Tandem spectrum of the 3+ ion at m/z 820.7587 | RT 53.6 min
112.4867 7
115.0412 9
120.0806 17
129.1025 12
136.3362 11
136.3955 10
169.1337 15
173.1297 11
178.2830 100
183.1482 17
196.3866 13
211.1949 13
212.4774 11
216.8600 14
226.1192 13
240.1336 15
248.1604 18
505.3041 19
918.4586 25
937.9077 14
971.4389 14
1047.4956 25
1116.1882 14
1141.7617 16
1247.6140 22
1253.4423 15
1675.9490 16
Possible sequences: {"LPQGTVIFEDISIEHFEGTVTK": "uncertain, 60%", "anything else": "uncertain, 40%"}
Observed mass: 2459.254 Da
Peak labels: F immonium at 120.0806 | y1-18 at 129.1025 | a2 at 183.1482 | y2 at 248.1604 | y5 at 505.3041 | y8 at 918.4586 | y9 at 1047.4956 | y11 at 1247.6140

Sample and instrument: The sample derives from Homo sapiens. The sample: material: conditioned medium; strain: leader subpopulation. Proteolysis: trypsin. Measured on Thermo Orbitrap Fusion Lumos Tribrid (HCD).